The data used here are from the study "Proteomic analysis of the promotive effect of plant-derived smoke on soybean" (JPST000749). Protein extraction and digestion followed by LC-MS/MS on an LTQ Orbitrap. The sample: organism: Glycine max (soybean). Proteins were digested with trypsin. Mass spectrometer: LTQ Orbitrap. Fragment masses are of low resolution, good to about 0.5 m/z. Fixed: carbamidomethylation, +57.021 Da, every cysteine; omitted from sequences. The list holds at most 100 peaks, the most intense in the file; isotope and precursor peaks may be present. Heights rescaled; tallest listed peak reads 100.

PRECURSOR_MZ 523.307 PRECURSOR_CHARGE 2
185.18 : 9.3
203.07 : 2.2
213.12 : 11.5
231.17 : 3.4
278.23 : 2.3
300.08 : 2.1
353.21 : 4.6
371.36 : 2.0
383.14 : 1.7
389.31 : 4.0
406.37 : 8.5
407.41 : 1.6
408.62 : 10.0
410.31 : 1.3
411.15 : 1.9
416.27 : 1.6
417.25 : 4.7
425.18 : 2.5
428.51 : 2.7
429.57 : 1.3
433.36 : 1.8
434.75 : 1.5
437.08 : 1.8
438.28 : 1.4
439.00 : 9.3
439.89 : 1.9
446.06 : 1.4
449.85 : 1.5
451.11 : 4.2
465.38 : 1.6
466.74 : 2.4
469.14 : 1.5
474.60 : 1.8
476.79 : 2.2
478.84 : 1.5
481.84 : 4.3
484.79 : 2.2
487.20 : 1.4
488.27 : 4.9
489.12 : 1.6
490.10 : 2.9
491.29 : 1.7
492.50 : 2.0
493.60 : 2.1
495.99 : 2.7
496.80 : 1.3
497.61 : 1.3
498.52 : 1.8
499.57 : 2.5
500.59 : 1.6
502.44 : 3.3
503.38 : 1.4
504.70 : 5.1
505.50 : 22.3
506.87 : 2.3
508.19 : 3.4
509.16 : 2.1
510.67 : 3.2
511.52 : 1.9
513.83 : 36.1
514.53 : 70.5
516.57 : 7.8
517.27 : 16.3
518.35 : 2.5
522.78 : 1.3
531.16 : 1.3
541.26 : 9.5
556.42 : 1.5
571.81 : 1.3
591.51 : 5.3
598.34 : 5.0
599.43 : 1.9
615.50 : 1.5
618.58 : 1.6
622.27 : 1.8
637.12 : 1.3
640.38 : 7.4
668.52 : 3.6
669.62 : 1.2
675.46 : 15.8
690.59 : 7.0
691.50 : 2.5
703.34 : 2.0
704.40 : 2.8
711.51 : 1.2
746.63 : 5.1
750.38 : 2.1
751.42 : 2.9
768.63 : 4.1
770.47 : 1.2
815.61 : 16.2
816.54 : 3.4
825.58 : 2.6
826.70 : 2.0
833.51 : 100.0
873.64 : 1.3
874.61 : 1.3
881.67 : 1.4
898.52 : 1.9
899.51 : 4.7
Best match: LVSAGIVQMK
Certainty: confident
Chemical formula: C46H84N12O13S | Stretches of unproven order: L1-V2, S3-A4, G5-I6
Annotation:
278.23,y2 +MK
406.37,y3 +Q
505.50,y4 +V
675.46,y6 +GI
833.51,y8 +SA
213.12,b2 +LV
541.26,b6
640.38,b7 +V
768.63,b8 +Q
899.51,b9 +M
389.31,y3-NH3
488.27,y4-NH3
815.61,y8-H2O
353.21,b4-H2O
751.42,b8-NH3
185.18,a2
514.53,p-H2O++
407.41,y3 iso1
489.12,y4-NH3 iso1